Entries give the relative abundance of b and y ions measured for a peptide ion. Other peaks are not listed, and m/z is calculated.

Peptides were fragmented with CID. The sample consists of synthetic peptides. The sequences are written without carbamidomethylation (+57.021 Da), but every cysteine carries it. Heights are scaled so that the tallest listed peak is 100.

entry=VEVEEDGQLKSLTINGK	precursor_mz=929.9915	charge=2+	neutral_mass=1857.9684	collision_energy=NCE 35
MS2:
318.177: 27% = y3+
328.187: 10% = b3+
431.261: 25% = y4+
457.229: 17% = b4+
487.306: 6% = y9++
532.309: 41% = y5+
551.335: 3% = y10++
564.283: 4% = b10++
586.272: 13% = b5+
637.359: 9% = y12++
645.393: 25% = y6+
664.341: 5% = b12++
701.299: 35% = b6+
714.864: 9% = b13++
732.425: 71% = y7+
758.320: 17% = b7+
766.402: 19% = y14++
771.406: 3% = b14++
815.936: 48% = y15++
856.939: 6% = b16++
860.520: 53% = y8+
880.457: 24% = y16++
886.379: 42% = b8+
973.604: 41% = y9+
999.463: 28% = b9+
1101.663: 8% = y10+
1127.558: 14% = b10+
1158.684: 100% = y11+
1214.590: 10% = b11+
1273.711: 30% = y12+
1327.674: 13% = b12+
1402.754: 19% = y13+
1428.722: 8% = b13+
1531.796: 8% = y14+
1541.806: 17% = b14+
1655.849: 5% = b15+
1712.870: 4% = b16+

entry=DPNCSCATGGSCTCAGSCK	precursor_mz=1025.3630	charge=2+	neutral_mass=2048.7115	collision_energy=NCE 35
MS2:
307.143: 3% = y2+
394.175: 1% = y3+
451.197: 24% = y4+
487.161: 3% = b4+
522.234: 20% = y5+
544.202: 2% = y10++
574.193: 14% = b5+
658.755: 10% = y13++
682.265: 25% = y6+
734.223: 21% = b6+
782.286: 7% = y15++
783.312: 21% = y7+
805.260: 16% = b7+
862.302: 45% = y16++
906.308: 25% = b8+
919.323: 64% = y17++
943.343: 48% = y8+
963.329: 36% = b9+
967.850: 100% = y18++
1030.375: 2% = y9+
1087.396: 24% = y10+
1107.383: 9% = b11+
1144.418: 42% = y11+
1245.466: 28% = y12+
1267.414: 9% = b12+
1316.503: 25% = y13+
1368.461: 7% = b13+
1476.533: 19% = y14+
1528.492: 4% = b14+
1563.565: 29% = y15+
1599.529: 12% = b15+
1656.551: 11% = b16+
1723.596: 11% = y16+
1743.583: 13% = b17+

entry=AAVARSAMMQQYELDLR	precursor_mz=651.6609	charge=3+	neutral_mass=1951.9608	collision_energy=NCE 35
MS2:
202.119: 1% = y3++
235.148: 1% = b5++
242.150: 4% = b3+
278.664: 1% = b6++
288.203: 36% = y2+
313.187: 2% = b4+
314.182: 1% = b7++
323.182: 1% = y5++
379.703: 4% = b8++
403.230: 33% = y3+
404.714: 12% = y6++
445.223: 15% = b9++
468.743: 18% = y7++
469.288: 18% = b5+
509.252: 29% = b10++
516.314: 41% = y4+
532.772: 17% = y8++
556.320: 4% = b6+
573.281: 100% = b11++
598.292: 40% = y9++
627.357: 34% = b7+
645.357: 57% = y5+
663.813: 13% = y10++
699.331: 3% = y11++
719.334: 42% = b13++
742.847: 7% = y12++
758.398: 49% = b8+
775.876: 31% = b14++
808.420: 93% = y6+
820.898: 6% = y13++
833.390: 31% = b15++
856.416: 25% = y14++
889.438: 38% = b9+
889.932: 38% = b16++
905.951: 33% = y15++
936.479: 38% = y7+
941.469: 1% = y16++
1017.497: 15% = b10+
1064.537: 12% = y8+
1145.555: 10% = b11+
1195.578: 2% = y9+
1308.619: 1% = b12+
1326.618: 1% = y10+
1437.661: 1% = b13+

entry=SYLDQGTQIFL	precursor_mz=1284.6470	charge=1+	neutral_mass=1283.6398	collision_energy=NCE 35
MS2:
392.254: 1% = y3+
479.214: 1% = b4+
520.313: 3% = y4+
607.272: 3% = b5+
621.361: 1% = y5+
664.294: 2% = b6+
678.382: 3% = y6+
765.341: 6% = b7+
806.441: 8% = y7+
893.400: 23% = b8+
921.468: 6% = y8+
1006.484: 100% = b9+
1034.552: 8% = y9+
1153.552: 68% = b10+
1197.615: 1% = y10+

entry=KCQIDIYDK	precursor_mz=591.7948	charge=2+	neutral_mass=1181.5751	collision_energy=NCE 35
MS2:
262.140: 13% = y2+
289.133: 8% = b2+
323.155: 1% = b5++
327.161: 1% = y5++
417.191: 1% = b3+
425.203: 19% = y3+
461.229: 1% = b7++
518.742: 9% = b8++
527.747: 27% = y8++
530.276: 9% = b4+
538.287: 68% = y4+
645.302: 53% = b5+
653.314: 18% = y5+
758.387: 18% = b6+
766.398: 19% = y6+
894.457: 28% = y7+
921.450: 18% = b7+
1036.477: 36% = b8+
1054.487: 100% = y8+

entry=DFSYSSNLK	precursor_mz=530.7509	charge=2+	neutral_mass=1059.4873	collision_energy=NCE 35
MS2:
231.140: 1% = y4++
260.197: 3% = y2+
263.103: 29% = b2+
350.135: 15% = b3+
356.187: 1% = y6++
374.240: 7% = y3+
399.703: 3% = y7++
461.272: 15% = y4+
473.237: 4% = y8++
513.198: 18% = b4+
548.304: 32% = y5+
600.230: 8% = b5+
687.262: 2% = b6+
711.367: 26% = y6+
798.399: 100% = y7+
801.305: 2% = b7+
914.389: 7% = b8+

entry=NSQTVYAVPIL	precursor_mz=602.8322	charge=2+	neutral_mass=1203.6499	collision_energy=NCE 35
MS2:
245.186: 40% = y2+
330.141: 18% = b3+
342.239: 98% = y3+
431.188: 9% = b4+
441.307: 27% = y4+
512.344: 63% = y5+
530.257: 68% = b5+
675.408: 100% = y6+
693.320: 21% = b6+
764.357: 14% = b7+
774.476: 6% = y7+
863.426: 51% = b8+
875.524: 2% = y8+
960.479: 40% = b9+
1003.582: 5% = y9+
1073.563: 21% = b10+
1090.614: 3% = y10+